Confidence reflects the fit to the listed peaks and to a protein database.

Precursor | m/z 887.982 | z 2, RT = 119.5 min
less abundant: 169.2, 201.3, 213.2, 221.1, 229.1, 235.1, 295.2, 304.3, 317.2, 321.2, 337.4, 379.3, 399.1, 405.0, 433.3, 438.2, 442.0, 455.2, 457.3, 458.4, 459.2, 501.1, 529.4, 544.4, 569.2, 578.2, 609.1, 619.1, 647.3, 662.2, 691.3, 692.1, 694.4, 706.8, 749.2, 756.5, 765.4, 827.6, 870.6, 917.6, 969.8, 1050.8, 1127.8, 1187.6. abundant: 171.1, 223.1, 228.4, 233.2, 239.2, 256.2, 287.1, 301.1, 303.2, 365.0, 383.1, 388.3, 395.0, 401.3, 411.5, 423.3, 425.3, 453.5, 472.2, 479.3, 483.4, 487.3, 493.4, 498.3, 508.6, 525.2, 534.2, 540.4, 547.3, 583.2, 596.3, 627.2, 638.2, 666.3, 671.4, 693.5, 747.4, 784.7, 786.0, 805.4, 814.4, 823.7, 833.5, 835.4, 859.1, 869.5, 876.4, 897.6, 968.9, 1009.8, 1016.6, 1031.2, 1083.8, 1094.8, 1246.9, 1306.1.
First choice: LDNGEYDAIILAVAGLK [confident]
Elemental formula: C80H131N19O26
Calculated mass: 1773.9513 Da
Explained intensity: 22%
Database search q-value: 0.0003
Measured neutral mass: 1773.949 Da
Order taken from the database: L1-D2, N3-E5, L11-A12, G15-K17
Assignments: 317.2: y3, 388.3: y4, 487.3: y5, 671.4: y7, 784.7: y8, 897.6: y9, 968.9: y10, 1083.8: y11, 1246.9: y12, 229.1: b2, 529.4: b5, 540.4: y6-18, 383.1: b4-17, 201.3: a2, 969.8: y10 M+1

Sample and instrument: The protease here was trypsin. Ions fragmented via HCD. Fragments were measured at unit resolution, so match them within 0.5 m/z.